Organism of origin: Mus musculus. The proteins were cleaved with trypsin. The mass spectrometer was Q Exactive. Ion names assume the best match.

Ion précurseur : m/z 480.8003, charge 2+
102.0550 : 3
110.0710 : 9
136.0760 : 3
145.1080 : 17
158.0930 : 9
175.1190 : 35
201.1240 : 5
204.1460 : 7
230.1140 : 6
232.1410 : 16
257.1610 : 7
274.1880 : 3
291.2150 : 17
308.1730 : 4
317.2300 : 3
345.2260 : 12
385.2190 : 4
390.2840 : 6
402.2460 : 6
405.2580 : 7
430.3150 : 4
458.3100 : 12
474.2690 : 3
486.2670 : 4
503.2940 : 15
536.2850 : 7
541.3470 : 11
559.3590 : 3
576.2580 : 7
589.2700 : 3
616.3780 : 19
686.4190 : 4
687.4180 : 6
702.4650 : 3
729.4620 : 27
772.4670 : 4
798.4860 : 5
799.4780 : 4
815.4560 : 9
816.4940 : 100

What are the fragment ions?
175.1190 is y(1), 274.1880 is y(2), 402.2460 is y(3), 503.2940 is y(4), 616.3780 is y(5), 729.4620 is y(6), 232.1410 is b(1), 345.2260 is b(2), 458.3100 is b(3), 559.3590 is b(4), 687.4180 is b(5), 158.0930 is y(1)-NH3, 257.1610 is y(2)-NH3, 385.2190 is y(3)-NH3, 486.2670 is y(4)-NH3, 541.3470 is b(4)-H2O, 204.1460 is a(1), 317.2300 is a(2), 430.3150 is a(3), 230.1140 is int. TQ, 145.1080 is cleaved tag

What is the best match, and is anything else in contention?
(+144.10)-SLLTQVR
Conf.: 0.99

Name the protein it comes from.
2-aminoethanethiol dioxygenase (Ado, Q6PDY2), residues 44 to 50.

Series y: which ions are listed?
y1, y2, y3, y4, y5 and y6.

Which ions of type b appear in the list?
b1, b2, b3, b4 and b5.

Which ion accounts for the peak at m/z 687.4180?
The identity of the m/z 687.4180 peak is b(5): the first 5 residues (SLLTQ), charge 1+.